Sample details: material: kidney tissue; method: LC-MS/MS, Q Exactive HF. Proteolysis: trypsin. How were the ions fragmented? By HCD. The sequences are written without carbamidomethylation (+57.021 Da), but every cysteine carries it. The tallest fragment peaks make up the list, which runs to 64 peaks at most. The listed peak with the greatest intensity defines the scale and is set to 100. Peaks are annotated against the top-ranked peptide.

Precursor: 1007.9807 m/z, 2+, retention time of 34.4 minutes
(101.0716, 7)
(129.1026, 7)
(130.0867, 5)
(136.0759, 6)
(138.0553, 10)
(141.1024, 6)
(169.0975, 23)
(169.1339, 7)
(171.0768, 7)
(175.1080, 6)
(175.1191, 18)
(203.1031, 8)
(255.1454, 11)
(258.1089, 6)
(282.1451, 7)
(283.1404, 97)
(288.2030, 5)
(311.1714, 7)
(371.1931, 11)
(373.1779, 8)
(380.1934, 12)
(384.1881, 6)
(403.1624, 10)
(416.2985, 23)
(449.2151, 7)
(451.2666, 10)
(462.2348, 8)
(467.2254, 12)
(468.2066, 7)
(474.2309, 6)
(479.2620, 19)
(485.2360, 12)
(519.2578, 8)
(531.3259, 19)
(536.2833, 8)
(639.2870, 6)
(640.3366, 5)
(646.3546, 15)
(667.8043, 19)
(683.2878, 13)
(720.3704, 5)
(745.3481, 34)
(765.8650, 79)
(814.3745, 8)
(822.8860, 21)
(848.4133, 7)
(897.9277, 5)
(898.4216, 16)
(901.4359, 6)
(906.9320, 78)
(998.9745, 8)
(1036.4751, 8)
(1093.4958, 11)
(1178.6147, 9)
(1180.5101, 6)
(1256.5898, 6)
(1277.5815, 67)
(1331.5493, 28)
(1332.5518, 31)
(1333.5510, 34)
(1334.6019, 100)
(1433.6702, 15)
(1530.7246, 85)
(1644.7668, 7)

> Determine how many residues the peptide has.
20 residues.

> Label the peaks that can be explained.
{"141.1024": "internal PA-CO", "169.0975": "internal PA", "175.1080": "a2", "175.1191": "y1", "203.1031": "b2", "282.1451": "b3-H2O", "283.1404": "internal PAN", "288.2030": "y2", "311.1714": "internal NPV", "371.1931": "b4", "380.1934": "internal PANP", "384.1881": "internal TPAN", "416.2985": "y3", "467.2254": "b5-H2O", "468.2066": "b5-NH3", "479.2620": "internal PANPV", "485.2360": "b5", "531.3259": "y4", "536.2833": "internal PANPVG", "646.3546": "y5", "667.8043": "y13++", "720.3704": "b8-H2O", "765.8650": "y15++", "814.3745": "y16-NH3++", "822.8860": "y16++", "848.4133": "y7", "897.9277": "y18-H2O++", "898.4216": "y18-NH3++", "906.9320": "y18++", "998.9745": "parent-H2O++", "1036.4751": "y9", "1093.4958": "y10", "1277.5815": "y12", "1334.6019": "y13", "1433.6702": "y14", "1530.7246": "y15", "1644.7668": "y16"}

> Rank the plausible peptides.
TTPANPVGPSGGMSDDDKIR
Assignment confidence: near certain

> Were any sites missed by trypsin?
Count: 1. Location: after K18.

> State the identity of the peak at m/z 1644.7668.
The signal at m/z 1644.7668 corresponds to y16, namely the last 16 residues (NPVGPSGGMSDDDKIR), charge 1+.